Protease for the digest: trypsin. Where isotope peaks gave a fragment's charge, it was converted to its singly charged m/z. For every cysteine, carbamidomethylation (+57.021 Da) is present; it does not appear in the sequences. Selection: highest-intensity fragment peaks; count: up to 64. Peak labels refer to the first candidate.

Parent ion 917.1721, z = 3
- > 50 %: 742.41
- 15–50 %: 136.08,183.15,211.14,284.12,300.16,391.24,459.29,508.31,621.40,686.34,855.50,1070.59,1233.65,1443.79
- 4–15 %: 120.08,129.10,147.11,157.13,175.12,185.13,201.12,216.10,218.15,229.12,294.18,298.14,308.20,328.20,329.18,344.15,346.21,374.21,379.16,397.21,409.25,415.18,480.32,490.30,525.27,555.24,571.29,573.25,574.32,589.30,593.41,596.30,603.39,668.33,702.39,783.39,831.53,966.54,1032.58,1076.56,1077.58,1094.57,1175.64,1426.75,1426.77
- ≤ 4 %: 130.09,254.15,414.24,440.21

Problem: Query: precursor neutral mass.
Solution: M = (m/z − 1.00728) × 3 = 2748.494 Da.

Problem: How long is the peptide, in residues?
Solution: 26 residues.

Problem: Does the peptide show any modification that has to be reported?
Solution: Nope.

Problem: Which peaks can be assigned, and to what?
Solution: 147.11 = y1 +K, 218.15 = y2 +A, 346.21 = y3 +Q, 459.29 = y4 +L, 574.32 = y5 +D, 742.41 = y7 +PA, 855.50 = y8 +L, 1070.59 = y10 +SQ, 1233.65 = y11 +Y, 1443.79 = y13 +PI, 185.13 = b2 +LA, 300.16 = b3 +D, 686.34 = b7, 783.39 = b8 +P, 1094.57 = b11 +PLT, 129.10 = y1-18, 130.09 = y1-17, 201.12 = y2-17, 328.20 = y3-18, 329.18 = y3-17, 1426.75 = y13-17, 668.33 = b7-18, 1076.56 = b11-18, 1175.64 = b12-18, 157.13 = a2, 183.15 = int. PL-28, 211.14 = int. PL, 216.10 = int. SQ, 229.12 = int. DL, 284.12 = int. PAD, 308.20 = int. PPL, 344.15 = int. DLD, 374.21 = int. PIY, 379.16 = int. YSQ, 397.21 = int. LPAD, 409.25 = int. PPLT, 415.18 = int. ADLD, 508.31 = int. PPLTV, 525.27 = int. PADLQ, 589.30 = int. PIYSQ, 596.30 = int. PADLQA, 621.40 = int. PPLTVL, 702.39 = int. PIYSQL, 136.08 = Y immonium

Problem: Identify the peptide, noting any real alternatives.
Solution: LADLDSAPPLTVLPIYSQLPADLQAK, 99%

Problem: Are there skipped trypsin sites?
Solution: None present.